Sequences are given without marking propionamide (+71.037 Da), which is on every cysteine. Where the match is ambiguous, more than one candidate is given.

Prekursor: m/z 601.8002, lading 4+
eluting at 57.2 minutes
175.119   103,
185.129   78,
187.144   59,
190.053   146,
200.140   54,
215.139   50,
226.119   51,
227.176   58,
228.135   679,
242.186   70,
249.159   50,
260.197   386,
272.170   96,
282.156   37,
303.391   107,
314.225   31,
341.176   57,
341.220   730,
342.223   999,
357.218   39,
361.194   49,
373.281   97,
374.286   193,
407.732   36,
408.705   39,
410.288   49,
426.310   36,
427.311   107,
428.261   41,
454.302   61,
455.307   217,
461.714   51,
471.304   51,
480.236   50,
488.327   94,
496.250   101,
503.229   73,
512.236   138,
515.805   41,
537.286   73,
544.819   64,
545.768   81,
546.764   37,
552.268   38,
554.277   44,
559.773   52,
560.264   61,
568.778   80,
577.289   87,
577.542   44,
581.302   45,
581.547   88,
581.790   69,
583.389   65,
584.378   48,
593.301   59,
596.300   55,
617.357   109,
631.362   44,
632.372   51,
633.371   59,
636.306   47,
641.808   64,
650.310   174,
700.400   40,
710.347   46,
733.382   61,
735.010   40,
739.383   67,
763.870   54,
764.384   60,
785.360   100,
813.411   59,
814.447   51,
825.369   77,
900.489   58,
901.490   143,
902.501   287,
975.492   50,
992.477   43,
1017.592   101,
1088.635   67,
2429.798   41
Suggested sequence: [Acetyl]-M[Oxidation]DIRPNHTIYINNM[Oxidation]NDKIK
Confidence: near certain
Runners-up: none close
Modified residues: acetylation on the N-terminus, oxidation on M1 and oxidation on M14
Chemical formula: C102H166N30O33S2
Calculated monoisotopic mass: 2403.1675 Da
Precursor error: +1.7 ppm
Backbone bonds with an ion: 11 of 18
Protein: U2 small nuclear ribonucleoprotein B'' (SNRPB2, P08579)
Peak assignments: 190.053 -> b1; 242.186 -> y2-H2O; 260.197 -> y2; 461.714 -> b7^2; 503.229 -> b8-H2O^2; 512.236 -> b8^2; 559.773 -> b9-H2O^2; 560.264 -> b9-NH3^2; 568.778 -> b9^2; 617.357 -> y5; 650.310 -> b10^2; 700.400 -> y6-CH4SO; 733.382 -> y12-NH3^2; 763.870 -> b12^2; 764.384 -> y6; 785.360 -> b6; 992.477 -> y8

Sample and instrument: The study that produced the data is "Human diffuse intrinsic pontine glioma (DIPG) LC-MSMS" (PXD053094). Sample organism: Homo sapiens. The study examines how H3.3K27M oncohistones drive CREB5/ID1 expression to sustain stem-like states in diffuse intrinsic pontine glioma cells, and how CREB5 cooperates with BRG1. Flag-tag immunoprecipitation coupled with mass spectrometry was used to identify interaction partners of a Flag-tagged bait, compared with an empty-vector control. Experimental condition: material: anti-Flag immunoprecipitate from whole-cell lysate; extract: Flag affinity pull-down, SDS-PAGE gel bands. Digestion enzyme: trypsin. Mass spectrometer Q Exactive HF, fragmentation HCD.